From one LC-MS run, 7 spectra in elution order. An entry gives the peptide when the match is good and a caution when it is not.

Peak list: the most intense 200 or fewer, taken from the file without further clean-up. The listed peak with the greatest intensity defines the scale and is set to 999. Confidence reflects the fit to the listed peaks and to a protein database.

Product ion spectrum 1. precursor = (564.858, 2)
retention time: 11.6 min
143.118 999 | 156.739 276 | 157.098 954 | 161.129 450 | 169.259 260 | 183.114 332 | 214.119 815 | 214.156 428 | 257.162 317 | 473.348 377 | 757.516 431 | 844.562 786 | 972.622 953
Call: VGISSVLKIGR (0.60); or none of these (0.40)
Peak annotations:
ion	m/z
b2	157.098
y9	972.622

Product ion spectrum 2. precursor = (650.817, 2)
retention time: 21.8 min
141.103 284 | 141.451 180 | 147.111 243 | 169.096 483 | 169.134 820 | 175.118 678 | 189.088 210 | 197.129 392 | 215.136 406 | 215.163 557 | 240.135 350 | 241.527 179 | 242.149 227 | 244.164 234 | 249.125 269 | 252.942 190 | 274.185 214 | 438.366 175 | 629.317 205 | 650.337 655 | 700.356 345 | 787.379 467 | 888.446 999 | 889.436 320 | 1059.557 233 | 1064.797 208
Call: ESPVTSAGPHYR (0.90)
Peak annotations:
ion	m/z
y8	888.446
y1	175.118
y7	787.379
y6	700.356
a2	189.088
y5	629.317

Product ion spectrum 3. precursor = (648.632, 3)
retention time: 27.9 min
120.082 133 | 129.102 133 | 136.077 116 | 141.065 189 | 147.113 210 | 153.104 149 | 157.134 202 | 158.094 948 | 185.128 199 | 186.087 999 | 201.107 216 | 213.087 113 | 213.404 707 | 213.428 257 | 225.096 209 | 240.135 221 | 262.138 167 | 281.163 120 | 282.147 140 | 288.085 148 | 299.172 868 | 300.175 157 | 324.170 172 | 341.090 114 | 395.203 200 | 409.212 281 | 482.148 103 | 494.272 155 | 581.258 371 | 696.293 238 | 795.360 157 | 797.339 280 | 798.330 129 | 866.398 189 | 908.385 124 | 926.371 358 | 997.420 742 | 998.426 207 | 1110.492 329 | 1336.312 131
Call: SHVAVEDGAPMGPDEYAAK (0.90)
Peak annotations:
ion	m/z
y1	147.113
b2	225.096
b4	395.203
b9	866.398
b3	324.170
b8	795.360
b5	494.272
y5-H2O 2+	282.147
y1-H2O	129.102
imm. Y	136.077
Probable second peptide in the scan: NALAETDGDFDK (2+, m/z 648.29): b2 186.087, y2 262.138, b3 299.172, y5 581.258, y8 926.371, y10 1110.492

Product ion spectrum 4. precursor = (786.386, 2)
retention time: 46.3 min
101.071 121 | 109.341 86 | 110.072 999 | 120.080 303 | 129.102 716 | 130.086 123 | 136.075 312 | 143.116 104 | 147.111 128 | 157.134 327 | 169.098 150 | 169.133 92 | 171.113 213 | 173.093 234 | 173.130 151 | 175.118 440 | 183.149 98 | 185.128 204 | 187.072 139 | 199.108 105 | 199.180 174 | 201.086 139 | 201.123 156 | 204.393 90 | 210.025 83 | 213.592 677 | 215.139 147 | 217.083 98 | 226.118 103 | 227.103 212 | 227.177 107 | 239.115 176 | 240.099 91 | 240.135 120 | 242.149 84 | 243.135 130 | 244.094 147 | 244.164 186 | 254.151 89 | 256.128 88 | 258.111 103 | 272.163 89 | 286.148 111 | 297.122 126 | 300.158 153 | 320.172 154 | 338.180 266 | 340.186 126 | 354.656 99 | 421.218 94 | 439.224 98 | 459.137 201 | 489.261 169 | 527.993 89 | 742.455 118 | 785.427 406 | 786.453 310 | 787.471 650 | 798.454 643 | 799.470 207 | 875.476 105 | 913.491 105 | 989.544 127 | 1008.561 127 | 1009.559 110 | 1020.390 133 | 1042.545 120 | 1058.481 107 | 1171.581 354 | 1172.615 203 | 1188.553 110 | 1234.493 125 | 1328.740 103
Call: ALDTEEDPIVWQR (0.99)
Peak annotations:
ion	m/z
y6	798.454
y1	175.118
y9	1171.581
a2	157.134
b2	185.128
y3	489.261
b3	300.158
imm. Q	101.071
y8	1042.545
y2-NH3	286.148
y7	913.491
a3	272.163

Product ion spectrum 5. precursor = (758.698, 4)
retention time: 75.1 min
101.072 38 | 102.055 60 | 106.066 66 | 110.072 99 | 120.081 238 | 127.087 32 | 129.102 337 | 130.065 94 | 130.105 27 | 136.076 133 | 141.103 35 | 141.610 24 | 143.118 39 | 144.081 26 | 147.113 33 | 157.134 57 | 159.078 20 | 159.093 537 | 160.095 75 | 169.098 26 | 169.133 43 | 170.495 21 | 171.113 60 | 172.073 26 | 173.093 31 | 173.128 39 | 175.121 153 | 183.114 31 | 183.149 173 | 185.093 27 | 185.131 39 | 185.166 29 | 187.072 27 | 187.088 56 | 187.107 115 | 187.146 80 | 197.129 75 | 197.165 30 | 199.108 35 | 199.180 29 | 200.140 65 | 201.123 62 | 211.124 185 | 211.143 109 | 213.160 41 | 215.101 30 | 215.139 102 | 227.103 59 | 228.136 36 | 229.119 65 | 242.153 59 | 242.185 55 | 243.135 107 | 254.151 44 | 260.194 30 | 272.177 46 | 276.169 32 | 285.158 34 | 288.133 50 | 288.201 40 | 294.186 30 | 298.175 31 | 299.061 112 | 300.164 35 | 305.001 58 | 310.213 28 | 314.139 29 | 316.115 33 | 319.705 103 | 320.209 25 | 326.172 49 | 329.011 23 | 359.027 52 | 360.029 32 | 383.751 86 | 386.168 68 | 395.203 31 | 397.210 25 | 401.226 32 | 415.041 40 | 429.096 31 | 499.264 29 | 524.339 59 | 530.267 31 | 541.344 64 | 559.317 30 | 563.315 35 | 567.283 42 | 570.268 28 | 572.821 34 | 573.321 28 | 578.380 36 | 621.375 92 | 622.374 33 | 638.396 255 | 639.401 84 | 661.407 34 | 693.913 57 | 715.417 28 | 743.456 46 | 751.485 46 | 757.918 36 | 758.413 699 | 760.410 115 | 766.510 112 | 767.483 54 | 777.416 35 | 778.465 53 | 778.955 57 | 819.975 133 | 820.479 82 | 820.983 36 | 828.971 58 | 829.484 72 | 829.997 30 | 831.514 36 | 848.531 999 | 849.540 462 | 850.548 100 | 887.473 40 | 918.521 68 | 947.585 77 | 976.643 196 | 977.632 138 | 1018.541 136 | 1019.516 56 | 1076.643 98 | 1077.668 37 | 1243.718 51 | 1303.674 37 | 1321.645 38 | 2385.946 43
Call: KIPLTLVHAVSPEVATWLEVPLPPGVLR (0.90)
Peak annotations:
ion	m/z
y8	848.531
imm. W	159.093
y8 isotope	849.540
y6	638.396
y1	175.121
b16-H2O 2+	819.975
y6 2+	319.705
y8 2nd isotope	850.548
imm. H	110.072
y10	1076.643
y6-NH3	621.375
y6 isotope	639.401
b16-H2O 2+ isotope	820.479
y9	947.585
imm. W isotope	160.095
y5	541.344
imm. E	102.055
int(PLTLV)	524.339
b16 2+	828.971
b2	242.185
b15 2+	778.465
int(PEV)	326.172
y7	751.485
int(PGV)	254.151
y2	288.201
y8-NH3	831.514
b16-H2O 2+ 2nd isotope	820.983
y6-NH3 isotope	622.374
int(HAVS)	395.203
int(VPL)	310.213
int(PEVA)	397.210
y6 2+ isotope	320.209

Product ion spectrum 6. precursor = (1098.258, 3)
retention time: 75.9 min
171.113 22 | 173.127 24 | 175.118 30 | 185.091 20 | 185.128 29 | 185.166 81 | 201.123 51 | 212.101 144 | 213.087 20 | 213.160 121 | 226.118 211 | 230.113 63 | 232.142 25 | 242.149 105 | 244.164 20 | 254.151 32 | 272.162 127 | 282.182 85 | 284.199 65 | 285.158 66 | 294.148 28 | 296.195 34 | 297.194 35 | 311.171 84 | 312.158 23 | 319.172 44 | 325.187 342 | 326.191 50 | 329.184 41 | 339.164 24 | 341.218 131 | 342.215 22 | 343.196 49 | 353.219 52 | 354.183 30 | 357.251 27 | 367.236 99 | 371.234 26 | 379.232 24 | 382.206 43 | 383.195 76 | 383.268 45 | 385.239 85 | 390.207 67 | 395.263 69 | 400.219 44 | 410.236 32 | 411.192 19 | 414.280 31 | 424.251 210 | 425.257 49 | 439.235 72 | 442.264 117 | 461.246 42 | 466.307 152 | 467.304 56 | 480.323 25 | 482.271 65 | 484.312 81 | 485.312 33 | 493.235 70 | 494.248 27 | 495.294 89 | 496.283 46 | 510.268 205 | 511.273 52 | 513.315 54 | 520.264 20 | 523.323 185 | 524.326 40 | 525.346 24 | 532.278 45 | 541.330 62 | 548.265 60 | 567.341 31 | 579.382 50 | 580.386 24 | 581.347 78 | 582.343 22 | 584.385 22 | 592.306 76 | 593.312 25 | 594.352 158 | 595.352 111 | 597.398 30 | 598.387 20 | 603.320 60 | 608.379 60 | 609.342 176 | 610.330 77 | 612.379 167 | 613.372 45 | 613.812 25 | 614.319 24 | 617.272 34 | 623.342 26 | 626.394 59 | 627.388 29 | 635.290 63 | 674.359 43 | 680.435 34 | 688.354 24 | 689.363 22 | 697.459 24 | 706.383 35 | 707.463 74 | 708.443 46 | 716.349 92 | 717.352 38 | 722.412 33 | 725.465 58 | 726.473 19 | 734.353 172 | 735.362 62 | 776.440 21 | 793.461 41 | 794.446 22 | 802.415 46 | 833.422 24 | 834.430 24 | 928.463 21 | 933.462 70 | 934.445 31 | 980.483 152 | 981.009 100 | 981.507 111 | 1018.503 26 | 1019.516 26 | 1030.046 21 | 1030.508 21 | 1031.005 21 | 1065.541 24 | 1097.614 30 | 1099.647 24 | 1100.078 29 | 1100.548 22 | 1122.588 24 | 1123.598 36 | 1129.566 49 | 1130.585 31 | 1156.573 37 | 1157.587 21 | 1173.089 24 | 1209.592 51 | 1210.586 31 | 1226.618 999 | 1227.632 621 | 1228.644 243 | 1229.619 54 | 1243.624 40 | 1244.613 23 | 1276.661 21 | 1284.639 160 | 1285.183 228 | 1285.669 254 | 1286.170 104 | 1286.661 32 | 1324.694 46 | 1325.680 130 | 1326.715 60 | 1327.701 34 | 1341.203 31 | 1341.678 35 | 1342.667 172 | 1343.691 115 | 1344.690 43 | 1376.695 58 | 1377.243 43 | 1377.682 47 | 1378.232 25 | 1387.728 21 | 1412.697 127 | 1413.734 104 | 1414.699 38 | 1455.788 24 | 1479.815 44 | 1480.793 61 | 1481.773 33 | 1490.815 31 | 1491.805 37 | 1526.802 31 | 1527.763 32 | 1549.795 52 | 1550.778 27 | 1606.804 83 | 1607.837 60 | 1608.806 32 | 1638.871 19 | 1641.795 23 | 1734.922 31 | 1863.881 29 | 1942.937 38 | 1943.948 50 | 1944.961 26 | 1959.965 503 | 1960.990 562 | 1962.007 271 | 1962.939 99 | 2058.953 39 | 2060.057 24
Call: VLQTVALPQVNAVPQQGHSVPPVMQAAAAASGR (0.99)
Peak annotations:
ion	m/z
y13	1226.618
y20	1959.965
int(PQV)	325.187
int(PQ)	226.118
b4-H2O	424.251
int(PQVNA)	510.268
b5-H2O	523.323
b6	612.379
y26 2+	1284.639
b6-H2O	594.352
y20 2+	980.483
int(QT-H2O)	212.101
b3	341.218
y14	1325.680
y15	1412.697
int(TVA)	272.162
b2	213.160
b4	442.264
b6-H2O isotope	595.352
int(LQ)	242.149
int(ALP)	282.182
y17	1606.804
a2	185.166
y10	933.462
y4	390.207
int(PQQGHS)	635.290
int(QT)	230.113
b5	541.330
y7	603.320
b7	725.465
y28 2+	1376.695
int(PQVNA) isotope	511.273
y16	1549.795
int(TV)	201.123
y13-NH3	1209.592
int(PQV) isotope	326.191
y20-NH3 isotope	1943.948
int(LQT)	343.196
y12	1129.566
b4-H2O isotope	425.257
y9	802.415
b7-NH3	708.443
y6	532.278
y3	319.172
int(QTVA)	400.219
y8	674.359
int(NAVP)	382.206
y5	461.246
b5-H2O isotope	524.326
y20-NH3	1942.937
int(TVA-H2O)	254.151
int(ALPQ)	410.236
y13-NH3 isotope	1210.586
y27 2+	1341.203
y1	175.118
int(AL)	185.128
y20-NH3 2nd isotope	1944.961
y2	232.142
y13 2+	613.812
y13 2+ isotope	614.319
a7	697.459
b22-NH3 2+	1122.588
y22 2+	1065.541
int(TV-CO)	173.127
int(VA)	171.113
b7 isotope	726.473

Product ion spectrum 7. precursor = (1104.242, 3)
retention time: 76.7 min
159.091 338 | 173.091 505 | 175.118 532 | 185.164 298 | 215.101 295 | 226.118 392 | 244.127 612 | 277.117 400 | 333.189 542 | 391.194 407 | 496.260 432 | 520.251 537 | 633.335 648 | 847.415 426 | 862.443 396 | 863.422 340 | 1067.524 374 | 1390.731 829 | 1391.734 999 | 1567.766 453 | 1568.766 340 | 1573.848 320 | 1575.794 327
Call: TAAFEIVDVLGTAPDVHALPVGNAGNITAYWK (0.90)
Peak annotations:
ion	m/z
int(PDVHAL)	633.335
b3	244.127
y2	333.189
int(PDVHA)	520.251
b2	173.091
y3	496.260
b8	847.415
b4	391.194
int(FE)	277.117
b3-H2O	226.118
imm. W	159.091
int(VD)	215.101

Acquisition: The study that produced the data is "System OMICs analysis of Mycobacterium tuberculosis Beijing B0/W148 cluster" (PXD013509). The sample comes from Mycobacterium tuberculosis. Peptides were produced with trypsin as the protease. MS used: Q Exactive.